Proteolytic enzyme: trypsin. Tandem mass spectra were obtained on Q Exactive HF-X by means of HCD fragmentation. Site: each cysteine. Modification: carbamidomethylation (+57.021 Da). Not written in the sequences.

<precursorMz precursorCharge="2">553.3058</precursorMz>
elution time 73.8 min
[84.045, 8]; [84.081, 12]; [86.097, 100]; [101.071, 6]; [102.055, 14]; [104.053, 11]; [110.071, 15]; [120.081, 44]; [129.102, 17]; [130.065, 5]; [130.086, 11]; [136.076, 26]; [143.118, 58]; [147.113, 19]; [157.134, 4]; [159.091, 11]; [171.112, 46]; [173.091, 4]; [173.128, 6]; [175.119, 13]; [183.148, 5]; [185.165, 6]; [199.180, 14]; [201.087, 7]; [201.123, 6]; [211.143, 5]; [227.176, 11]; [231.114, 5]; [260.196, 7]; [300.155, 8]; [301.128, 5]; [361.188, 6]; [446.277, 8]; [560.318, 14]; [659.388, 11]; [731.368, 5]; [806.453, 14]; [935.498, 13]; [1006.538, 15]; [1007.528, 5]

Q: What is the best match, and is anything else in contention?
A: VAEFVNWIK
Reliability: 99%

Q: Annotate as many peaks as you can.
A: 147.113 = y1, 260.196 = y2, 446.277 = y3, 560.318 = y4, 659.388 = y5, 806.453 = y6, 935.498 = y7, 1006.538 = y8, 171.112 = b2, 300.155 = b3, 129.102 = y1-H2O, 130.086 = y1-NH3, 143.118 = a2, 173.091 = internal-AE-CO, 201.087 = internal-AE, 301.128 = internal-NW, 361.188 = internal-FVN, 84.045 = imm(E-H2O), 84.081 = imm(K-NH3), 86.097 = imm(L/I), 102.055 = imm(E), 120.081 = imm(F), 159.091 = imm(W)

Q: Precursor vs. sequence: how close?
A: We calculate m/z 553.3057, so the error is +0.2 ppm.